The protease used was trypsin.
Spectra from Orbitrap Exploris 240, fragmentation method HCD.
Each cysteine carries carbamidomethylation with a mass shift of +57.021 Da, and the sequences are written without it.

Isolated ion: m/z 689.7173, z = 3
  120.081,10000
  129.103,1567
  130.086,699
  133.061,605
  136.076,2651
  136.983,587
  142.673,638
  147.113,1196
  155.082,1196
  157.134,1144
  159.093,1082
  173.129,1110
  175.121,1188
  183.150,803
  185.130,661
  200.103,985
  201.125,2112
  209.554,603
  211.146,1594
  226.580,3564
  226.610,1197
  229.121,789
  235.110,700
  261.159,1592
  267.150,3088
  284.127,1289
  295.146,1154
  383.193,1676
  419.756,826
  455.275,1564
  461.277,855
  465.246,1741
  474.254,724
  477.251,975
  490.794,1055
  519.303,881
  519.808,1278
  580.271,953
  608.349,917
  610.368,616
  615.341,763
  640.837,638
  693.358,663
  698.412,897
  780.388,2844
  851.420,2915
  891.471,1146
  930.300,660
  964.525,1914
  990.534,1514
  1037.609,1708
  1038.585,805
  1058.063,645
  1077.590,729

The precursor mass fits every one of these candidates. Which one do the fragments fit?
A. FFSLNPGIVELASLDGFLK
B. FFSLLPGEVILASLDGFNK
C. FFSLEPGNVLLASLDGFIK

The answer is FFSLLPGEVILASLDGFNK, option B.

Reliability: 99%
Assignments: 120.08 is immonium F, 267.15 is a(2), 851.42 is y(8), 780.39 is y(7), 201.13 is SL internal, 964.53 is y(9), 465.25 is y(4), 383.19 is PGEV internal, 211.15 is LP internal, 261.16 is y(2), 129.10 is y(1)-18, 990.53 is b(9), 284.13 is PGE internal, 147.11 is y(1), 155.08 is PG internal, 295.15 is b(2), 891.47 is b(8), 157.13 is LA-28 internal, 173.13 is SL-28 internal, 477.25 is b(4)-18, 580.27 is y(5), 608.35 is b(5), 461.28 is FSLL internal, 183.15 is LP-28 internal, 229.12 is EV internal, 1077.59 is y(10), 474.25 is y(9)-17^2, 235.11 is FS internal, 130.09 is y(1)-17, 693.36 is y(6), 185.13 is LA internal